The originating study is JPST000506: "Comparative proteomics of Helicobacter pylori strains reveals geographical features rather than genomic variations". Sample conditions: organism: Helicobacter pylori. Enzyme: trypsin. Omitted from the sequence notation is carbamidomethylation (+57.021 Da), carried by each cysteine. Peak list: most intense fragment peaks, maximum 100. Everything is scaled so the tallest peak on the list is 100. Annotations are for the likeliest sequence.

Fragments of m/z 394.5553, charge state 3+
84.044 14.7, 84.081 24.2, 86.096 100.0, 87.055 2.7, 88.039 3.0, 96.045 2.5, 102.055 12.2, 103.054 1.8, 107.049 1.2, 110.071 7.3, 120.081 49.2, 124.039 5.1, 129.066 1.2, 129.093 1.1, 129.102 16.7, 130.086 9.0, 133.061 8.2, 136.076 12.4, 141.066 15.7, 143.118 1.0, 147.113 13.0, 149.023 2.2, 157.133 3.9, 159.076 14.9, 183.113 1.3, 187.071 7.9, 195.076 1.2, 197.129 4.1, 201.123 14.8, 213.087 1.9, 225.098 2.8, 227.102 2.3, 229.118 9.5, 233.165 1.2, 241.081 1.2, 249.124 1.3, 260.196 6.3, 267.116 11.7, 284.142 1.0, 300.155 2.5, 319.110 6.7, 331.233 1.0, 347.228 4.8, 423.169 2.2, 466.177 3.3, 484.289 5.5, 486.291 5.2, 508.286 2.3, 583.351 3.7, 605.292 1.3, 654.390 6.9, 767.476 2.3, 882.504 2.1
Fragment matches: immonium L/I (86.096); immonium K-NH3 (84.081); y1-H2O (129.102); a2 (159.076); int SL (201.123); immonium E-H2O (84.044); y1 (147.113); immonium E (102.055); int ID (229.118); y1-NH3 (130.086); b2 (187.071); immonium H (110.071); y6 (654.390); y2 (260.196); y4 (484.289); y3 (347.228); y5 (583.351); immonium D (88.039); int HS (225.098); b3 (300.155); y7 (767.476); y8 (882.504); int SL-H2O (183.113)
Proposed peptide: GEIDLAVHSLK (confidence 0.99)
Modified residues: none | Molecular formula: C52H88N14O17 | Monoisotopic mass: 1180.6452 Da | Explained intensity: 65% | Bonds covered: 9 of 10 | Species: Helicobacter pylori | Neutral mass: 1180.644 Da | Stretches of unproven order: G1-E2